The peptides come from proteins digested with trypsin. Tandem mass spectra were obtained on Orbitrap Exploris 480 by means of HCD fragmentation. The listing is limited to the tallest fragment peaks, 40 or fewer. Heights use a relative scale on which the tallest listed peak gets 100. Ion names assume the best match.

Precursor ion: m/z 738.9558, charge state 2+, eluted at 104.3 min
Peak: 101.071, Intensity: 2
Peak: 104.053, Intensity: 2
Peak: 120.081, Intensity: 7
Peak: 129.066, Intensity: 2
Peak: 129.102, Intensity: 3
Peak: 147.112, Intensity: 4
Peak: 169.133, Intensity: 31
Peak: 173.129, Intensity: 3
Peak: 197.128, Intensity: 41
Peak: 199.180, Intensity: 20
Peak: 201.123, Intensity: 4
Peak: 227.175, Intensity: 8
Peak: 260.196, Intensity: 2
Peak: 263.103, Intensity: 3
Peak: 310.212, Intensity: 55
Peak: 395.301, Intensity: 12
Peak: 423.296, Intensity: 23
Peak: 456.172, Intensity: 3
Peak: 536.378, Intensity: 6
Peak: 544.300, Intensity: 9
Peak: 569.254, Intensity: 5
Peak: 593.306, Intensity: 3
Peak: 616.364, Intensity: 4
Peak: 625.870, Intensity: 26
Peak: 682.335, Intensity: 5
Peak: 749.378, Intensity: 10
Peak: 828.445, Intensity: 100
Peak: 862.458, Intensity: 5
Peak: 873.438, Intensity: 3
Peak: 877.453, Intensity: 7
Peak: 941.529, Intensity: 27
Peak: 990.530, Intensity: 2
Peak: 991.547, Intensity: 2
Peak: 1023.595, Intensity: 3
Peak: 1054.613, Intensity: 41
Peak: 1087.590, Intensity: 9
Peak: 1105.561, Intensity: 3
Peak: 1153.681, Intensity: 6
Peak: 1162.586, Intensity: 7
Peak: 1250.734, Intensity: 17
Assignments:
147.112  y1
260.196  y2
616.364  y5
828.445  y7
941.529  y8
1054.613  y9
1153.681  y10
1250.734  y11
625.870  y11²⁺
227.175  b2
423.296  b4
536.378  b5
129.102  y1-H2O
199.180  a2
395.301  a4
169.133  PV-CO internal
197.128  PV internal
310.212  IPV internal
456.172  PDNE internal
569.254  PDNEI internal
682.335  PDNEIL internal
Candidate peptides:
1. LIPVLIPDNEILK (secure)
Modified residues: none
Elemental formula: C70H121N15O19
Error: +0.5 ppm
Matched intensity: 84%
Source protein: Uncharacterized protein (DW075_01170, A0A415G1G8)
Order not fixed by the main ion series: P7-D8, N9-I11
Further peaks fit a co-eluting peptide: VTIGGWIGESTTVR, charge 2, m/z 738.40; its peaks: b2 201.123, y7 749.378, y8 862.458, y10 1105.561, y11 1162.586